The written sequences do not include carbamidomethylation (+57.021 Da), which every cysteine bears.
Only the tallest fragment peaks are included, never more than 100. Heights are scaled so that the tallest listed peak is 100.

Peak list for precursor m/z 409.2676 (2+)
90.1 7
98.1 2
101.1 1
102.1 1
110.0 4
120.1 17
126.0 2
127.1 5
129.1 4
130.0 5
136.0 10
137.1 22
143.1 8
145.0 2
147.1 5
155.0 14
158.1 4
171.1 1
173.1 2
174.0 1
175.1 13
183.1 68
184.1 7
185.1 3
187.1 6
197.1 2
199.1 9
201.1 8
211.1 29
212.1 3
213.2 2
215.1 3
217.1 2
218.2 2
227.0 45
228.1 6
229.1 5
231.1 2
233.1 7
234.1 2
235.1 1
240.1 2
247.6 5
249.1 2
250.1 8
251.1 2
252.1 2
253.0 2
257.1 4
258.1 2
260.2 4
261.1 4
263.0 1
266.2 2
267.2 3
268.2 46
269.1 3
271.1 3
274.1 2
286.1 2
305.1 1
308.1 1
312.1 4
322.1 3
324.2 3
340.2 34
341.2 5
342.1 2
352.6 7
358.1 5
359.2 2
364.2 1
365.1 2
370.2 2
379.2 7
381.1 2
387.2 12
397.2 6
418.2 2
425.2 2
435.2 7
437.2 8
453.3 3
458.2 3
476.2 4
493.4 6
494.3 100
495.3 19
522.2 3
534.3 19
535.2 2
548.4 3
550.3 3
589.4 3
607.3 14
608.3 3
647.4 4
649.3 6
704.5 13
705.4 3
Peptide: IPLPELK[Label:13C(6)15N(2)]
Chance of being right: 85%
Competing matches: IPLPEIK[Label:13C(6)15N(2)] (10%)
Formula: C33[13C]6H68N6[15N]2O10
Backbone bonds with an ion: 6 of 6
Order not shown by the fragments: none
Marked peaks (top candidate):
- y1-H2O, 137.1
- y1, 155.0
- a2, 183.1
- b2, 211.1
- y2-H2O, 250.1
- y2, 268.2
- b3, 324.2
- y3-H2O, 379.2
- y3, 397.2
- y4-H2O, 476.2
- y4, 494.3
- y4 M+1, 495.3
- b5, 550.3
- y5-H2O, 589.4
- y5, 607.3
- y5 M+1, 608.3
- y6, 704.5
- y6 M+1, 705.4

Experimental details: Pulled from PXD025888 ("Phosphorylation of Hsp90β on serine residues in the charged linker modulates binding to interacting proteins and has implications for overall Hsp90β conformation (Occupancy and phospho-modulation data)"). Sample: Homo sapiens. Data acquired on Orbitrap Fusion. Fragment masses are of low resolution, good to about 0.5 m/z.